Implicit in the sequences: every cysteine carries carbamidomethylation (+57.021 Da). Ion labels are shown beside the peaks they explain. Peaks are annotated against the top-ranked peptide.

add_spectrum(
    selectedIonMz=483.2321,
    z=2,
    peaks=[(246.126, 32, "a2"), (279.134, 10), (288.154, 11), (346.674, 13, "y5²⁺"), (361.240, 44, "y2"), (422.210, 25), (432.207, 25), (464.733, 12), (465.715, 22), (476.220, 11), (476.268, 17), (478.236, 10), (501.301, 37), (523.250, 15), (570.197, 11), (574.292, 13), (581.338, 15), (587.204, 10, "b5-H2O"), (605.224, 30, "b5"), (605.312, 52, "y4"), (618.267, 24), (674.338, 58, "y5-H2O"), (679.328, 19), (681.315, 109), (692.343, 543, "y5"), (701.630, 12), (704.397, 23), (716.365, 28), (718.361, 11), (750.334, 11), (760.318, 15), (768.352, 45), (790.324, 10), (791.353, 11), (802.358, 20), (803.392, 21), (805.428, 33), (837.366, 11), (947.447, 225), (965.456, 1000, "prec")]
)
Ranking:
1. WSSDEKK(hib) (prob. 45%)
2. WSSDEK(hib)K (prob. 40%)
Protein match: Transcriptional repressor protein YY1 (Yy1, Q00899) | Organism: Mus musculus | Neutral mass: 964.450 Da

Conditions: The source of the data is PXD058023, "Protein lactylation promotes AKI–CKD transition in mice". Biological source: Mus musculus. The sample: material: kidney. Peptides were generated by digestion with trypsin. Spectra from timsTOF Pro. Where isotope peaks gave a fragment's charge, it was converted to its singly charged m/z.